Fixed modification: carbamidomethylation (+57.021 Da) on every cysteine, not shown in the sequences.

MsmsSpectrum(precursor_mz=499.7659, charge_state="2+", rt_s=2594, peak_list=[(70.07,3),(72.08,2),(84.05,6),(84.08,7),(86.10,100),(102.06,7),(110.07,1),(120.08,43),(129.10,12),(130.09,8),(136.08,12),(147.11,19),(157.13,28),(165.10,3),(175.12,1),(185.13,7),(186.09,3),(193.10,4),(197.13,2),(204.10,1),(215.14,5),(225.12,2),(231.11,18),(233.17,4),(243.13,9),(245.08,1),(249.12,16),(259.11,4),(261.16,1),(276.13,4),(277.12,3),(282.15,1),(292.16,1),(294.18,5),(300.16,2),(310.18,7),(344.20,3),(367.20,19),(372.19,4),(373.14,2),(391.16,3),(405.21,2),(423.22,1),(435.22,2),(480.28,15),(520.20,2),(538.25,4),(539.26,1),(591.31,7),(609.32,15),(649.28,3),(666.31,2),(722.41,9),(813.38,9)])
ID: EFIEIGYK
Reliability: 99%
Not ruled out: none
Mods: none
Molecular formula: C48H71N9O14
Error: +5.2 ppm
Bonds covered: 6 of 7
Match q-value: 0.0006
Measured neutral mass: 997.517 Da
Specificity: one end was not made by the enzyme
Order not shown by the fragments: E1-F2
Peak identities: 84.05 imm(E-18); 84.08 imm(K-17); 86.10 imm(L/I); 102.06 a1; 120.08 imm(F); 129.10 y1-18; 130.09 y1-17; 136.08 imm(Y); 147.11 y1; 215.14 IE-28 internal; 225.12 IE-18 internal; 233.17 FI-28 internal; 243.13 IE internal; 249.12 a2; 259.11 b2-18; 261.16 FI internal; 277.12 b2; 282.15 EIG-18 internal; 292.16 y2-18; 300.16 EIG internal; 310.18 y2; 367.20 y3; 372.19 b3-18; 480.28 y4; 591.31 y5-18; 609.32 y5; 722.41 y6

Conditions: Proteolytic enzyme: trypsin. Fragmented by HCD.